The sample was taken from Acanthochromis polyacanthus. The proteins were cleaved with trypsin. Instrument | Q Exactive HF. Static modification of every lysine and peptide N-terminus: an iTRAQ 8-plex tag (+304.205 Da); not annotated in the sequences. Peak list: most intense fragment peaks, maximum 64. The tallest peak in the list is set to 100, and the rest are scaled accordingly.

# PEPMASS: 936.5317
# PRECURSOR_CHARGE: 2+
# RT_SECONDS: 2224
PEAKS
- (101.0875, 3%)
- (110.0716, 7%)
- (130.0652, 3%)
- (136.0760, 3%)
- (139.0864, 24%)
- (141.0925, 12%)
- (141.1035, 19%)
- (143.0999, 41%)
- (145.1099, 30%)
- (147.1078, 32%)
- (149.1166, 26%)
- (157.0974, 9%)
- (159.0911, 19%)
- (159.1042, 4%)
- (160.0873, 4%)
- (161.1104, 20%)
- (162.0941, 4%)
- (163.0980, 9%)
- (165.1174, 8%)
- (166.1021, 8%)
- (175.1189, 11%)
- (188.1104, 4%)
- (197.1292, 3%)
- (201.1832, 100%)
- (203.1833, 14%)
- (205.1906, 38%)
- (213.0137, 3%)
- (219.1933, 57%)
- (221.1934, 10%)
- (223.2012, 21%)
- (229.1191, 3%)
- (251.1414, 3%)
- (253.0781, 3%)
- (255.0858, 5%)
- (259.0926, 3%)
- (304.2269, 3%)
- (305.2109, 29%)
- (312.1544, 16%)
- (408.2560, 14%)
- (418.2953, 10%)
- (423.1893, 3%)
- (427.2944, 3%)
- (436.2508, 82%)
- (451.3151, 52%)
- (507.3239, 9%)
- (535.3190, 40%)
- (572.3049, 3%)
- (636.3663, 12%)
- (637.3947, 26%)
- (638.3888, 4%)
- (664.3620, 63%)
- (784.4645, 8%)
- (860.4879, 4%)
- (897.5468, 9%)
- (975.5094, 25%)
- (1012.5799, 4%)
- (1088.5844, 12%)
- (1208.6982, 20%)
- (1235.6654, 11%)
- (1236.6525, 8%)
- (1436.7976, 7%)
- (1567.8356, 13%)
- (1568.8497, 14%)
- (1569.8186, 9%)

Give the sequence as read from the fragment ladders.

The precursor is at m/z 936.5317, its charge is 2+, and its neutral mass is 1871.049 Da.

y series, read from the C-terminus, starting from water plus a proton (19.018):
y1 451.3151: +432.2973 = K(+304.21)
y2 637.3947: +186.0796 = W
y3 784.4645: +147.0698 = F
y4 897.5468: +113.0823 = L/I
y5 1012.5799: +115.0331 = D
y7 1208.6982: +196.1183 = a gap, perhaps P + V
y9 1436.7976: +228.0994 = a gap, perhaps D + L/I, or E + V, or M + P, or N + N
Whole peptide (MH+) minus the last y ion: 435.26 = M with the terminal +304.21

From the N-terminus, the b series, with one proton (1.007) as its origin:
b1 436.2508: +435.2435 = M with the terminal +304.21
b2 535.3190: +99.0682 = V
b3 664.3620: +129.0430 = E
b5 860.4879: +196.1259 = a gap, perhaps P + V
b6 975.5094: +115.0215 = D
b7 1088.5844: +113.0750 = L/I
b8 1235.6654: +147.0810 = F
Remainder from the last b ion to MH+ minus water: 618.38 = a gap, perhaps K(+304.21) + W

Reading, N- to C-terminus: MVE<gap 196.1259>DLFWK (unresolved stretches are given as masses). Any L could be I.

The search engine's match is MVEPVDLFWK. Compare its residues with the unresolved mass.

PV weighs 196.121, for the gap of 196.1259.
Calculated mass 1871.048 Da; observed 1871.049 Da.

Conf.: confident
Matched peaks:
436.25	b1
664.36	b3
451.32	y1
535.32	b2
305.21	tag ion
637.39	y2
975.51	b6
1208.70	y7
159.09	immonium W
312.15	int. PVD
408.26	a1
1088.58	b7
636.37	a3
1235.67	b8
897.55	y4
507.32	a2
784.46	y3
1436.80	y9
1012.58	y5
860.49	b5
572.30	int. PVDLF